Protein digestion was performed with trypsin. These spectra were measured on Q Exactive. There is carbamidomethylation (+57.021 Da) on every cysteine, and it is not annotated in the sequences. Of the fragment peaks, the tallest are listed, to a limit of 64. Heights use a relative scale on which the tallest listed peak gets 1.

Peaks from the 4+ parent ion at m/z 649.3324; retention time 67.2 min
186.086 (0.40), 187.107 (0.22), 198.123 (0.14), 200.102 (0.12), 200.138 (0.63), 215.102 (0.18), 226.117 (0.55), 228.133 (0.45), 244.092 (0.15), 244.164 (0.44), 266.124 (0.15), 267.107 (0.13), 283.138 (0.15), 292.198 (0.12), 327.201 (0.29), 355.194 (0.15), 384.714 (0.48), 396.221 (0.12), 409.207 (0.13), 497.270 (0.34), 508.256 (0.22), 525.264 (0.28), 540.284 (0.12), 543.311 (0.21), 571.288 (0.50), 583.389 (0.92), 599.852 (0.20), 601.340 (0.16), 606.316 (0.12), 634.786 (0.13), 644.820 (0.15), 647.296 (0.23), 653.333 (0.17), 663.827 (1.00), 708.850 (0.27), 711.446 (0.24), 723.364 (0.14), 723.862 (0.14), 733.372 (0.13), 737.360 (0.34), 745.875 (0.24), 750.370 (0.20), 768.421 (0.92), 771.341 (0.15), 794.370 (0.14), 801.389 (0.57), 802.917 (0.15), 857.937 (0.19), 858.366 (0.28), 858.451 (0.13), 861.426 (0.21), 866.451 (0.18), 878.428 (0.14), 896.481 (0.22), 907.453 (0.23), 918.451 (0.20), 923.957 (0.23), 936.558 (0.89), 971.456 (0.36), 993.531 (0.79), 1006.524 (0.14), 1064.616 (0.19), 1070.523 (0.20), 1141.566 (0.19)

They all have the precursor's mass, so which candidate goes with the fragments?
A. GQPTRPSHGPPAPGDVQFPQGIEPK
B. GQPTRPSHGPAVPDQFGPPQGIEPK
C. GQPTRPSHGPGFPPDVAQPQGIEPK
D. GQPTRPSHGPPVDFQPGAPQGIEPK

D (GQPTRPSHGPPVDFQPGAPQGIEPK). Matched ions (b and y): 12 for A, 12 for B, 13 for C and 20 for D.

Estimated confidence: 99%
Marked peaks: 186.086 b2+, 187.107 y3++, 198.123 internal QP-CO, 215.102 internal VD, 226.117 internal QP, 244.164 y2+, 283.138 b3+, 355.194 y3-H2O+, 384.714 y7++, 396.221 internal PQGI, 409.207 internal PPVD, 497.270 y10++, 508.256 b10++, 525.264 internal PQGIE, 540.284 b5+, 543.311 y5+, 606.316 b12++, 653.333 y19+++, 663.827 b13++, 733.372 y14-NH3++, 737.360 b14++, 768.421 y7+, 801.389 b15++, 861.426 b8+, 878.428 b17++, 896.481 y9+, 918.451 b9+, 993.531 y10+